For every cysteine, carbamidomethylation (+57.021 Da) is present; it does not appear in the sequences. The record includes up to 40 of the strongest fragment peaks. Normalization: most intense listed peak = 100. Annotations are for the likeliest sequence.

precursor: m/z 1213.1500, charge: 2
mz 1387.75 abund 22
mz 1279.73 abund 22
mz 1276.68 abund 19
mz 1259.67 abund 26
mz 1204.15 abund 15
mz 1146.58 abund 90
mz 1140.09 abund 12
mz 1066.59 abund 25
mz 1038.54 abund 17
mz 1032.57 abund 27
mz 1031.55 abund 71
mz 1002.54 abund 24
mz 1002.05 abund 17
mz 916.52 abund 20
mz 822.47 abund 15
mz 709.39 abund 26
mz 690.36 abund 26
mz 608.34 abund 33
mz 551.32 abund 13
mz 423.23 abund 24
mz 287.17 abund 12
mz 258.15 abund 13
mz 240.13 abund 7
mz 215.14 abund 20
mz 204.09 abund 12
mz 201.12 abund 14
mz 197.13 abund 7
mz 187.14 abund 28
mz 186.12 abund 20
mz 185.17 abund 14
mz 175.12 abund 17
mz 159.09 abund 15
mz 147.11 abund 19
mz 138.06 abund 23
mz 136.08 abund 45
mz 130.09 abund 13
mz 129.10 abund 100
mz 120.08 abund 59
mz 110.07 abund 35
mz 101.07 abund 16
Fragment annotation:
129.10 y1-H2O+
1146.58 b10+
1031.55 b9+
120.08 imm F
608.34 y5+
187.14 a2+
1032.57 y18++
690.36 b6+
709.39 y6+
1259.67 b11+
1066.59 b19-H2O++
423.23 y3+
1387.75 b12+
1279.73 y11+
186.12 int GK
215.14 b2+
916.52 b8+
147.11 y1+
1038.54 y9+
1002.05 b18++
1204.15 prec-H2O++
822.47 y7+
130.09 y1-NH3+
551.32 y4+
258.15 y2-H2O+
1140.09 b20++
287.17 int TGK
197.13 b2-H2O+
Candidates, best first:
- TLFGRDLLDDLKSELTGKFEK (confidence 99%)
Modified residues: none; Molecular formula: C109H177N27O35; Monoisotopic mass: 2424.2900 Da; Share of listed intensity explained: 77%; Backbone bonds with an ion: 14 of 20; Order not shown by the fragments: T1-L2, G4-D6, S13-E14, F19-E20

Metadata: Organism(s): Homo sapiens. Recorded for this sample: material: primary fibroblasts; treatment: untreated control; extract: cytoplasmic fraction; method: LC-MS/MS data-dependent, Q Exactive, label-free. Digestion was done with trypsin. The data were collected using HCD fragmentation.